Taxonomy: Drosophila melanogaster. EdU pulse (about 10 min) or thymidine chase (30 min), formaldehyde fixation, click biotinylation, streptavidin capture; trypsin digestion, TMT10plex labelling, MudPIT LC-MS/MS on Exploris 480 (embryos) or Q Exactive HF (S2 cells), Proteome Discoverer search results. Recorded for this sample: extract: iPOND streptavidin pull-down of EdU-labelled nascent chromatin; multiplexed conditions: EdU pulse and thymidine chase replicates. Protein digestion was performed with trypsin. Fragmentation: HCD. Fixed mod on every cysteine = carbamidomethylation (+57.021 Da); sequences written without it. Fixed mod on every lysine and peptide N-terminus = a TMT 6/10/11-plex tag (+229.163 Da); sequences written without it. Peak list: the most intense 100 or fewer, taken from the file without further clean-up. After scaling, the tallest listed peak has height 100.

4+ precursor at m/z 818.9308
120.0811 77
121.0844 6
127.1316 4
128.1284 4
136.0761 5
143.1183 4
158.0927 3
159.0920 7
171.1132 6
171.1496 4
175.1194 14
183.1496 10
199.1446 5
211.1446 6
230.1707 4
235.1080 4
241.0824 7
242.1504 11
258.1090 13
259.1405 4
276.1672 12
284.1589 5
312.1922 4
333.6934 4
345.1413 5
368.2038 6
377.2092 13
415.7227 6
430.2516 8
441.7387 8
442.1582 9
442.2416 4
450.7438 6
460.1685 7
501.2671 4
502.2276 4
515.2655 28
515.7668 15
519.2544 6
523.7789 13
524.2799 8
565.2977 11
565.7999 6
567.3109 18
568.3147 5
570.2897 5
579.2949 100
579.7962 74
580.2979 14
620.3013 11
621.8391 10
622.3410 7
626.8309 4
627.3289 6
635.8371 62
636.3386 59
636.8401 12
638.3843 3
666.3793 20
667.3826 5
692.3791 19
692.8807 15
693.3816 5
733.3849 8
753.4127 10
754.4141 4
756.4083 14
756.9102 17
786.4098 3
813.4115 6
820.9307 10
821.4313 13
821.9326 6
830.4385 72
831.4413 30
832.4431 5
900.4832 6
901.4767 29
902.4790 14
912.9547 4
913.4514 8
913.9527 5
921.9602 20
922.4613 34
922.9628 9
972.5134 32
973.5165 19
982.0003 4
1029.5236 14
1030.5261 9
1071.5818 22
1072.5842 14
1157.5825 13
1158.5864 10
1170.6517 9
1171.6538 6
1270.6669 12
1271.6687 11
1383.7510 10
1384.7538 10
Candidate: AEHVSFEQLLQESDFLVVAAPLTNETR (confidence 99%)
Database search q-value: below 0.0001 | Protein: Glyoxylate reductase/hydroxypyruvate reductase (CCG31673, Q9VII9) | Protein positions: 196-222
Assignments: 175.1194 [y1 +R] | 276.1672 [y2 +T] | 519.2544 [y4 +NE] | 620.3013 [y5 +T] | 733.3849 [y6 +L] | 830.4385 [y7 +P] | 415.7227 [y7++] | 901.4767 [y8 +A] | 972.5134 [y9 +A] | 1071.5818 [y10 +V] | 1170.6517 [y11 +V] | 430.2516 [b2 +AE] | 567.3109 [b3 +H] | 284.1589 [b3++] | 666.3793 [b4 +V] | 333.6934 [b4++] | 753.4127 [b5 +S] | 377.2092 [b5++] | 900.4832 [b6 +F] | 450.7438 [b6++] | 1029.5236 [b7 +E] | 515.2655 [b7++] | 1157.5825 [b8 +Q] | 579.2949 [b8++] | 1270.6669 [b9 +L] | 635.8371 [b9++] | 1383.7510 [b10 +L] | 692.3791 [b10++] | 756.4083 [b11++ +Q] | 820.9307 [b12++ +E] | 921.9602 [b14++ +SD] | 158.0927 [y1-NH3] | 259.1405 [y2-NH3] | 502.2276 [y4-NH3] | 813.4115 [y7-NH3] | 368.2038 [b5-H2O++] | 441.7387 [b6-H2O++] | 570.2897 [b8-H2O++] | 626.8309 [b9-H2O++] | 627.3289 [b9-NH3++] | 912.9547 [b14-H2O++] | 913.4514 [b14-NH3++] | 638.3843 [a4] | 143.1183 [internal VA-CO] | 171.1132 [internal VA] | 171.1496 [internal VV-CO] | 183.1496 [internal PL-CO] | 199.1446 [internal VV] | 211.1446 [internal PL] | 235.1080 [internal SF] | 242.1504 [internal QL] | 258.1090 [internal EQ] | 312.1922 [internal PLT] | 345.1413 [internal QES] | 460.1685 [internal QESD] | 120.0811 [imm F] | 230.1707 [cleaved tag] | 127.1316 [reporter ion] | 128.1284 [reporter ion] | 121.0844 [imm F isotope] | 442.2416 [b6-H2O++ isotope] | 515.7668 [b7++ isotope] | 568.3147 [b3 isotope] | 579.7962 [b8++ isotope] | 580.2979 [b8++ 2nd isotope] | 636.3386 [b9++ isotope] | 636.8401 [b9++ 2nd isotope] | 667.3826 [b4 isotope] | 692.8807 [b10++ isotope] | 693.3816 [b10++ 2nd isotope] | 754.4141 [b5 isotope] | 756.9102 [b11++ isotope] | 821.4313 [b12++ isotope] | 821.9326 [b12++ 2nd isotope] | 831.4413 [y7 isotope] | 832.4431 [y7 2nd isotope] | 902.4790 [y8 isotope] | 913.9527 [b14-NH3++ isotope] | 922.4613 [b14++ isotope] | 922.9628 [b14++ 2nd isotope] | 973.5165 [y9 isotope] | 1030.5261 [b7 isotope] | 1072.5842 [y10 isotope] | 1158.5864 [b8 isotope] | 1171.6538 [y11 isotope] | 1271.6687 [b9 isotope] | 1384.7538 [b10 isotope]